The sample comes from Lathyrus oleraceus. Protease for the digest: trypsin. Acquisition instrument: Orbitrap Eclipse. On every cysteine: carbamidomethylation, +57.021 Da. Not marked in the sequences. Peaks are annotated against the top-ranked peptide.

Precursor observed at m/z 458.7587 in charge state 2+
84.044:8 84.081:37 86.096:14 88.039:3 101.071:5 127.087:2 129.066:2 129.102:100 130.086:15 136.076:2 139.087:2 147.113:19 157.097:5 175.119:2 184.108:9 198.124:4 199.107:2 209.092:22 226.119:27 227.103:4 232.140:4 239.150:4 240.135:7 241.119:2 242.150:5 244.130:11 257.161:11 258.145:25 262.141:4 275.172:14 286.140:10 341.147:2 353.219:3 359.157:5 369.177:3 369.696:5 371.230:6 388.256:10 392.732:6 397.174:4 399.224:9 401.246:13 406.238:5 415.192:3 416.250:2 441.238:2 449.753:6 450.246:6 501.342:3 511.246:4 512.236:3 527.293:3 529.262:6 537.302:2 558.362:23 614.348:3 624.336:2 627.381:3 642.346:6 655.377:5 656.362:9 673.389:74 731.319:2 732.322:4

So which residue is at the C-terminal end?
Lysine, written K.

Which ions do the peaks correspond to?
y1	147.11
y2	275.17
y3	388.26
y4	501.34
y5	558.36
y6	673.39
y7^2	401.25
b2	244.13
b3	359.16
b5	529.26
b6	642.35
y1-H2O	129.10
y1-NH3	130.09
y2-H2O	257.16
y2-NH3	258.15
y3-NH3	371.23
y6-NH3	656.36
y7-NH3^2	392.73
b2-H2O	226.12
b2-NH3	227.10
b3-H2O	341.15
b5-NH3	512.24
b6-H2O	624.34
a1	88.04
a6	614.35
prec-H2O^2	449.75
prec-NH3^2	450.25
internal-LQ	242.15
internal-N[Deamidated]GL	286.14
internal-N[Deamidated]GLL	399.22
immonium Q-NH3	84.04
immonium K-NH3	84.08
immonium L/I	86.10
immonium Q	101.07

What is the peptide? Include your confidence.
DKN[Deamidated]GLLQK [high, 99%]

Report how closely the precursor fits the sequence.
+0.3 ppm, based on a calculated m/z of 458.7585.

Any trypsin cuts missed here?
The enzyme failed to cut after K2, giving a count of 1.

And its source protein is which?
Peroxygenase 4 (KIW84_061259, A0A9D4W514, Pisum sativum), residues 191 to 198.

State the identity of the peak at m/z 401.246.
m/z 401.246 is y7^2: the last 7 residues (KNGLLQK), charge 2+.